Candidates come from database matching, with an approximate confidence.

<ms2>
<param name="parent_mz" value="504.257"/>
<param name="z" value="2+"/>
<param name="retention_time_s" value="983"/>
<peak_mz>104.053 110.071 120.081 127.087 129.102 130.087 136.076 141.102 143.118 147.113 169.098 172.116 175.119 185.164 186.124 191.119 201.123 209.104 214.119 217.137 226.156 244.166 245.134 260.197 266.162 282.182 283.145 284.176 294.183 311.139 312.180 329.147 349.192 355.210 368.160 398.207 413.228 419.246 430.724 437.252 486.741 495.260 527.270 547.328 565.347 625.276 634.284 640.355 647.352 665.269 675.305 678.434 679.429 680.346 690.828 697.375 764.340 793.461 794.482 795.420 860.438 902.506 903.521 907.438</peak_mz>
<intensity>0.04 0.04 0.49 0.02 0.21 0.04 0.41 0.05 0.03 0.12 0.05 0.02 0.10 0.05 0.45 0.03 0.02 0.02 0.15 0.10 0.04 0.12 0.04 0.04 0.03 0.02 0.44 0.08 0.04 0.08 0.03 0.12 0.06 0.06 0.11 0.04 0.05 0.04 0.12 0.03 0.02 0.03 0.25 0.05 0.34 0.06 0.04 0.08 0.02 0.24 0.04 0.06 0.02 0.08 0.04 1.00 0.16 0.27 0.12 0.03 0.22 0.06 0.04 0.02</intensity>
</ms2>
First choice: FYGINTHR
Probability: 0.99
Molecular formula: C46H66N14O12 | Explained intensity: 49% | Bond coverage: 7 of 7 | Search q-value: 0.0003 | Source protein: S-adenosyl-L-methionine-dependent tRNA 4-demethylwyosine synthase (taw1, Q6LXB2) | Species: Methanococcus maripaludis | Neutral mass: 1006.499 Da
Annotated peaks: y1 +R 175.12, y2 +H 312.18, y3 +T 413.23, y4 +N 527.27, y5 +I 640.36, y6 +G 697.38, y6++ 349.19, y7 +Y 860.44, y7++ 430.72, b2 +FY 311.14, b3 +G 368.16, y6-NH3 680.35, a2 283.15, Imm-H 110.07, Imm-F 120.08, Imm-Y 136.08
Another precursor seems to contribute: NVDIPIAHK (2+, m/z 503.79): y1 147.11, b2 214.12, b3 329.15, y3 355.21, y5 565.35, y6 678.43, y7 793.46

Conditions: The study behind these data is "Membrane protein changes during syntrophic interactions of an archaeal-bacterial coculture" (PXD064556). The study's record names Nitratidesulfovibrio vulgaris str. Hildenborough and Methanococcus maripaludis S2. Proteolysis was carried out with trypsin. The instrument was Orbitrap Exploris 480, and the fragmentation method was HCD.